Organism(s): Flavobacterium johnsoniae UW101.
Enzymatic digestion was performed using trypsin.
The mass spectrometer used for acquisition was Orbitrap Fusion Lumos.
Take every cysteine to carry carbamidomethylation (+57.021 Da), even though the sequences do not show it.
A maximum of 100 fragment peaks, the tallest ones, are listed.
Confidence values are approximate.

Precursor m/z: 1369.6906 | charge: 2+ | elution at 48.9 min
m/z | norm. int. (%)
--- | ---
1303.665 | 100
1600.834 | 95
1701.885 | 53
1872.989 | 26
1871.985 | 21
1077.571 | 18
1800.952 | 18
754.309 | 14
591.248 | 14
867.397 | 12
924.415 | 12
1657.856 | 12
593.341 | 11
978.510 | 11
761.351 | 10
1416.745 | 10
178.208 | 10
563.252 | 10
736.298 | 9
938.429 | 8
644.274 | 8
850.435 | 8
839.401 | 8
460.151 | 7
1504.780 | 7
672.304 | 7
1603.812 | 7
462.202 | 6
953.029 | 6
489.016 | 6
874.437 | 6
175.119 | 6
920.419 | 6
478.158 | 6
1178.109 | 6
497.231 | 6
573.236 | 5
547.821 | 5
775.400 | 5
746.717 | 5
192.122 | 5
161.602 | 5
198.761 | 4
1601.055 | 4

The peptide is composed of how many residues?
Number of residues: 25.

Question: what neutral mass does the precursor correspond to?
2737.367 Da = 2 × (m/z − 1.00728).

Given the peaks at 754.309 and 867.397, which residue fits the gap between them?
The residue matching the gap of 113.088 is leucine or isoleucine (L/I), residue mass 113.084.

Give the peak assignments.
y1 +R = 175.12; y5 = 593.34; y7 +QE = 850.44; y8 +Q = 978.51; y9 +V = 1077.57; y11 +PE = 1303.67; y12 +I = 1416.75; y14 +PS = 1600.83; y15 +T = 1701.89; y16 +V = 1800.95; y17 +A = 1871.99; b7 = 754.31; b8 +I = 867.40; b9 +A = 938.43; b7-H2O = 736.30; b9-CH4SO = 874.44; b9-H2O = 920.42; a8 = 839.40; y17 M+1 = 1872.99

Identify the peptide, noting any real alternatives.
YITDM(ox)GGIAVTPSIPEVQQEFASLR, 0.99

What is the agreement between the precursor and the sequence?
m/z (calc) = 1369.6889; error = +1.2 ppm.